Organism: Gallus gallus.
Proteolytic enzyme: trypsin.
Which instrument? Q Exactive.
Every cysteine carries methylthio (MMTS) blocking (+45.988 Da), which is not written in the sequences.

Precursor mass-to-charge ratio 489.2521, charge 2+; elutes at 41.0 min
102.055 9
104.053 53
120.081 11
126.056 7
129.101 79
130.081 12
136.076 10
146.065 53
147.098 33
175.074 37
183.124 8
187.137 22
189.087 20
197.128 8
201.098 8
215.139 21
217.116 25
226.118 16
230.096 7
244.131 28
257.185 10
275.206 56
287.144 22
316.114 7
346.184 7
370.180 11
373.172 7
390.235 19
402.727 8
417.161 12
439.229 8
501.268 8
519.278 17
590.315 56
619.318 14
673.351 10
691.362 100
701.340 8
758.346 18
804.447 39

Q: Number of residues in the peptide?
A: The peptide has 8 residues.

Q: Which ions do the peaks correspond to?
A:
mz,ion
275.21,y2
390.24,y3
519.28,y4
590.32,y5
691.36,y6
346.18,y6(2+)
804.45,y7
402.73,y7(2+)
287.14,b2
129.10,y1-H2O
501.27,y4-H2O
673.35,y6-H2O
370.18,b3-H2O
146.07,a1
197.13,internal LT-H2O
215.14,internal LT
244.13,internal DK
316.11,internal AED
373.17,internal EDK
417.16,internal TAED
102.06,imm. E
104.05,imm. M

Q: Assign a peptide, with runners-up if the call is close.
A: [+42.0106]-MLTAEDKK (confident)

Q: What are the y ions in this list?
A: y2, y3, y4, y5, y6 and y7.

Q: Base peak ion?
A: The identity of the m/z 691.362 peak is y6: the last 6 residues (TAEDKK), charge 1+.

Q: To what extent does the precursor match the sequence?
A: The calculated m/z is 489.2522, so the error is -0.3 ppm.